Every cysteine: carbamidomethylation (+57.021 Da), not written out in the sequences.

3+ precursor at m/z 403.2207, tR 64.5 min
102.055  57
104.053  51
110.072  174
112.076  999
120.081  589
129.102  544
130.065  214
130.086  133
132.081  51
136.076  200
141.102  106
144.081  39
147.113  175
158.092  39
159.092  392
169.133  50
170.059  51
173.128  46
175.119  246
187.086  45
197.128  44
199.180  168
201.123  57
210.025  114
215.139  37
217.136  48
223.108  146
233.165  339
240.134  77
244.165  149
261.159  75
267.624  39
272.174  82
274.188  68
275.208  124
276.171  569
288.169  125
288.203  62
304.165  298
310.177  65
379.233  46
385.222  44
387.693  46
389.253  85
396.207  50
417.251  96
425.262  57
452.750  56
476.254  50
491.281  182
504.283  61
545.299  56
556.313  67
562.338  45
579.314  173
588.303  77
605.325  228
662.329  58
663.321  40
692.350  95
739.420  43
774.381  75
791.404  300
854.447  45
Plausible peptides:
1) K[+27.9949]FIWNSEKK [medium]
2) [+27.9949]-KFIWNSEKK [very low]
Fragment matches for the first candidate:
102.055  57 immonium E
104.053  51 ?
110.072  174 ?
112.076  999 ?
120.081  589 immonium F
129.102  544 a1
130.065  214 ?
130.086  133 y1-NH3
132.081  51 ?
136.076  200 ?
141.102  106 ?
144.081  39 ?
147.113  175 y1
158.092  39 ?
159.092  392 immonium W
169.133  50 ?
170.059  51 ?
173.128  46 ?
175.119  246 ?
187.086  45 ?
197.128  44 ?
199.180  168 ?
201.123  57 ?
210.025  114 ?
215.139  37 ?
217.136  48 ?
223.108  146 ?
233.165  339 int FI-CO
240.134  77 ?
244.165  149 ?
261.159  75 int FI
267.624  39 ?
272.174  82 ?
274.188  68 ?
275.208  124 y2
276.171  569 a2
288.169  125 ?
288.203  62 ?
304.165  298 b2
310.177  65 ?
379.233  46 ?
385.222  44 ?
387.693  46 y6-NH3++
389.253  85 a3
396.207  50 y6++
417.251  96 b3
425.262  57 ?
452.750  56 y7++
476.254  50 ?
491.281  182 y4
504.283  61 ?
545.299  56 ?
556.313  67 ?
562.338  45 ?
579.314  173 ?
588.303  77 y5-NH3
605.325  228 y5
662.329  58 ?
663.321  40 ?
692.350  95 ?
739.420  43 ?
774.381  75 y6-NH3
791.404  300 y6
854.447  45 ?

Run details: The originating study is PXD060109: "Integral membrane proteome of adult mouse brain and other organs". The sample was taken from Mus musculus. Sample conditions: genotype: wild type; material: forebrain; extract: integral membrane fraction (carbonate-extracted); time: adult. The proteins had been digested by trypsin.